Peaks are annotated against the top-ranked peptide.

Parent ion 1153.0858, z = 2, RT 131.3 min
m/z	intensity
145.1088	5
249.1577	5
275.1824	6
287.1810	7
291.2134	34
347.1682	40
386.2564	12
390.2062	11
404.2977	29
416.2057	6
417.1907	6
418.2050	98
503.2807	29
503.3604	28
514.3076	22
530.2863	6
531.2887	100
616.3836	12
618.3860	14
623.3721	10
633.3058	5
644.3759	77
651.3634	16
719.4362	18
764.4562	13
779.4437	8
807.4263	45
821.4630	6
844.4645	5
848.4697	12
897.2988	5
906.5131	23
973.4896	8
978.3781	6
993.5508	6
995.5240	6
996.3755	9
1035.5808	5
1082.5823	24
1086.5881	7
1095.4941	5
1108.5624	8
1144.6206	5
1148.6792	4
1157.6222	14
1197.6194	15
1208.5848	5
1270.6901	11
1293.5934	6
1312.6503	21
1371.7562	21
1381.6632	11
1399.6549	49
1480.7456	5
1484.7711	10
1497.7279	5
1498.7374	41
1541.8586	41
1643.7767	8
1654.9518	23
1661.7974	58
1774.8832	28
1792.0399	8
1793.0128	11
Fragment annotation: [(291.2134, "y1+"), (404.2977, "y2+"), (503.3604, "y3+"), (618.3860, "y4+"), (719.4362, "y5+"), (848.4697, "y6+"), (1082.5823, "y8+"), (1197.6194, "y9+"), (1312.6503, "y10+"), (1399.6549, "y11+"), (1498.7374, "y12+"), (1661.7974, "y13+"), (1774.8832, "y14+"), (347.1682, "b2+"), (418.2050, "b3+"), (531.2887, "b4+"), (644.3759, "b5+"), (807.4263, "b6+"), (906.5131, "b7+"), (993.5508, "b8+"), (1108.5624, "b9+"), (1381.6632, "y11-H2O+"), (1480.7456, "y12-H2O+"), (1643.7767, "y13-H2O+"), (390.2062, "a3+"), (779.4437, "a6+"), (145.1088, "tag ion")]
Likeliest peptide: (itraq4)-SDAILYVSDDSFETDVLK(itraq4)
Est. probability: 0.99
Precursor mass error: -2.0 ppm; Explained intensity: 68%; Bonds covered: 15 of 17; Order not shown by the fragments: S1-D2, S11-F12

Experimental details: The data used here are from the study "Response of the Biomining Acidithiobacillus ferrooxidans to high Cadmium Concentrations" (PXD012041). Sample organism: Acidithiobacillus ferrooxidans ATCC 53993. Recorded for this sample: strain: ATCC 53993; material: cells; itraq mix: control (114), adapted to 100 mM CdSO4 (115), 60 min shock in 75 mM CdSO4 (116). Proteins were digested with trypsin. The mass spectrometer used for acquisition was TripleTOF 5600.